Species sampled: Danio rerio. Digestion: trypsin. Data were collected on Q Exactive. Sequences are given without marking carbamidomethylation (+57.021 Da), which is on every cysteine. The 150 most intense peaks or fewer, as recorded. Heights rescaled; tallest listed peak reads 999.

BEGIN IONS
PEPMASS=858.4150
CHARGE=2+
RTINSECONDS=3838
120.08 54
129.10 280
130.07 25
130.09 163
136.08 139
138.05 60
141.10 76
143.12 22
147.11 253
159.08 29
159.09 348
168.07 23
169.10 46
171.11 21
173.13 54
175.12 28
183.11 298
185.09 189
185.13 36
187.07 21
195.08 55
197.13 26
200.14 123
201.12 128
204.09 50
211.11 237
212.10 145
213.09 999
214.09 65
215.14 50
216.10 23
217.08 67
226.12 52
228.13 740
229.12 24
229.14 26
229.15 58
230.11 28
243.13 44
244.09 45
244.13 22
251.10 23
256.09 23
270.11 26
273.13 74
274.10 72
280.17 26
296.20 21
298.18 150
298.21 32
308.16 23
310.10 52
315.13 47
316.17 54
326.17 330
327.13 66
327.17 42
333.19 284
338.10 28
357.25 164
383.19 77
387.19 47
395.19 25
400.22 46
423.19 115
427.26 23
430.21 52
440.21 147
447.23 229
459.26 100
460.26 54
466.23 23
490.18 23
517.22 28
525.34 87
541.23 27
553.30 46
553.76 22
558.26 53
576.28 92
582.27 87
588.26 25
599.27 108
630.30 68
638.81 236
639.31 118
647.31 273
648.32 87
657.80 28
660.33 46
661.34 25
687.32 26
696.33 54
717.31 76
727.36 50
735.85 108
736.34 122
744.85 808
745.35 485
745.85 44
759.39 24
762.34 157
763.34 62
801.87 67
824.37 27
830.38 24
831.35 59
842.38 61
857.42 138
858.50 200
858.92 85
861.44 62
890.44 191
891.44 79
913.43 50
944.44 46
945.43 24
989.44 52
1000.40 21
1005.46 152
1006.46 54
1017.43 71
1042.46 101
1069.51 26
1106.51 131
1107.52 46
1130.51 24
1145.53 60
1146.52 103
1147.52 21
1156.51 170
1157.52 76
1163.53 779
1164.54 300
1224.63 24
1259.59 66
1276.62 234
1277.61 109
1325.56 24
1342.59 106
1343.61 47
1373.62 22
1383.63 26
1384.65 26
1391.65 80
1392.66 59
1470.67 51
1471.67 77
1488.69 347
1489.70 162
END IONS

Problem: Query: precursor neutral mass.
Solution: It is 1714.815 Da, since (m/z − 1.00728) × 2 gives that value.

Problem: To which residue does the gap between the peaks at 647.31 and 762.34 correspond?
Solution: Subtraction gives 115.03, which matches the residue mass of aspartate (D) (115.03).

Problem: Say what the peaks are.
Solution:
int. PD: 213.09
y13^2+: 744.85
y10: 1163.53
b2: 228.13
y13^2+ iso1: 745.35
W immonium: 159.09
y13: 1488.69
int. PDI: 326.17
y10 iso1: 1164.54
y2: 333.19
y1-H2O: 129.10
y5: 647.31
y1: 147.11
b2-NH3: 211.11
y11^2+: 638.81
y11: 1276.62
y3: 447.23
y7: 890.44
int. PD-CO: 185.09
y1-NH3: 130.09
y13 iso1: 1489.70
y6: 762.34
y8: 1005.46
b4: 440.21
int. NP: 212.10
y9: 1106.51
int. DI-CO: 201.12
a2: 200.14
y13-NH3^2+: 736.34
y11^2+ iso1: 639.31
b4-NH3: 423.19
y11 iso1: 1277.61
int. PDIGTD: 599.27
y13-H2O^2+: 735.85
y4: 576.28
y10^2+: 582.27
y5 iso1: 648.32
y12: 1391.65
y7 iso1: 891.44
int. PDIG: 383.19
y13-NH3: 1471.67
int. GTD: 274.10
y11-NH3^2+: 630.30
y14^2+: 801.87
int. TD: 217.08
y11-NH3: 1259.59
int. NPD: 327.13
int. PD iso1: 214.09
y6 iso1: 763.34
y10-H2O: 1145.53
y12 iso1: 1392.66
y8 iso1: 1006.46
y2-NH3: 316.17
y12^2+: 696.33
y3-NH3: 430.21
y13-H2O: 1470.67
int. AEN: 315.13
int. DIGT: 387.19
b5: 553.30
y9 iso1: 1107.52
int. EN: 244.09
y13^2+ iso2: 745.85
int. GT: 159.08
b10: 1069.51
y12-H2O^2+: 687.32
b2 iso1: 229.14
b13: 1383.63
int. DI: 229.12
int. GTD-H2O: 256.09
b3-NH3: 308.16
int. EN-CO: 216.10
int. DK: 244.13
int. IG-CO: 143.12
y12-H2O: 1373.62
y9^2+: 553.76
int. DA: 187.07
int. IG: 171.11

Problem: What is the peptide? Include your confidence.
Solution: LNPDIGTDKDAENWK
Conf.: 99%

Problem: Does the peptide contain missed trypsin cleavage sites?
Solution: 1: after K9.

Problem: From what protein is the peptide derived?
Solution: L-lactate dehydrogenase B-A chain (ldhba, Q9PVK4), residues 215 to 229.

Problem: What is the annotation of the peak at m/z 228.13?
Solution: What appears at m/z 228.13 is b2, namely the first 2 residues (LN), charge 1+.